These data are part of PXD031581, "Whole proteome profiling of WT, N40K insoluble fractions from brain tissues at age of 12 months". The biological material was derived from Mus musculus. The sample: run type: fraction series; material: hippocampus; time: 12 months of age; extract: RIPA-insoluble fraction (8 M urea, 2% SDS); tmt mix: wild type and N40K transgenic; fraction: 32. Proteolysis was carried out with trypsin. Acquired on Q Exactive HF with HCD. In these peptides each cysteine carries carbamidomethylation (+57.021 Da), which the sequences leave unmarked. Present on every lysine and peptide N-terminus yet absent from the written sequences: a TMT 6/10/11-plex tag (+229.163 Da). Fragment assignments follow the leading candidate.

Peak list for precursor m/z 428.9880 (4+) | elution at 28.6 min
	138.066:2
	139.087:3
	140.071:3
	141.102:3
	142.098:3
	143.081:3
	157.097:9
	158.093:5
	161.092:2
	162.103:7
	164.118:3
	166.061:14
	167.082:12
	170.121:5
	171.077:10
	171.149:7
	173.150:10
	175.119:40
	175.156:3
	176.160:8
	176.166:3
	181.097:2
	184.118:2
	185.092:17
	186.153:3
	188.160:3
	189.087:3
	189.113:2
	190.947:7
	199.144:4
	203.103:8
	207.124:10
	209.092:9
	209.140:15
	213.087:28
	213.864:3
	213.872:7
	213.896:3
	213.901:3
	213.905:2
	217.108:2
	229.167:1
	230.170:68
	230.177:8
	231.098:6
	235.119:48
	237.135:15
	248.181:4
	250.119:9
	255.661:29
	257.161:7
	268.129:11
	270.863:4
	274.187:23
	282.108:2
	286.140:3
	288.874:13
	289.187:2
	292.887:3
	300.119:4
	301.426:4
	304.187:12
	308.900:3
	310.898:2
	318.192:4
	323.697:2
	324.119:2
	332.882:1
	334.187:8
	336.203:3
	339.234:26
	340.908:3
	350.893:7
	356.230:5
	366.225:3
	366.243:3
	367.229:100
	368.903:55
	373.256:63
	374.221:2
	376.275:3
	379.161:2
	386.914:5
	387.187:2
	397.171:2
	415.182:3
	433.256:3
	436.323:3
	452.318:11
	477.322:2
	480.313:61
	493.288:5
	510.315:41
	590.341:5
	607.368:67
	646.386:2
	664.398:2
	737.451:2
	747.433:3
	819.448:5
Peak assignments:
- 157.097: int(PS-CO)
- 158.093: y1-NH3
- 161.092: int(ST-CO)
- 167.082: int(PS-H2O)
- 171.077: int(ST-H2O)
- 171.149: int(VV-CO)
- 175.119: y1
- 184.118: b1^2
- 185.092: int(PS)
- 189.087: int(ST)
- 199.144: int(VV)
- 203.103: int(TE-CO)
- 207.124: int(PH-CO)
- 209.140: int(HV-CO)
- 213.087: int(PD)
- 230.170: cleaved tag
- 231.098: int(TE)
- 235.119: int(PH)
- 237.135: int(HV)
- 255.661: y4^2
- 257.161: y2-NH3
- 268.129: int(PST-H2O)
- 274.187: y2
- 286.140: int(PST)
- 289.187: b3^2
- 304.187: y5^2
- 323.697: b4-H2O^2
- 334.187: int(PHV)
- 336.203: int(HVV)
- 339.234: a1
- 356.230: y3-NH3
- 367.229: b1
- 373.256: y3
- 374.221: b5-H2O^2
- 415.182: int(PSTE)
- 433.256: int(PHVV)
- 452.318: a2
- 480.313: b2
- 493.288: y4-NH3
- 510.315: y4
- 590.341: y5-NH3
- 607.368: y5
- 646.386: b4-H2O
- 664.398: b4
- 747.433: b5-H2O
- 819.448: y7
Best hit: HLPSTEPDPHVVR
ID confidence: 99%
Modified residues: only the fixed ones; Molecular formula: C73[13C]4H122N21[15N]O22; Calculated monoisotopic mass: 1711.9209 Da; Precursor mass error: +1.2 ppm; Share of listed intensity explained: 75%; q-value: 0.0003; Organism: Mus musculus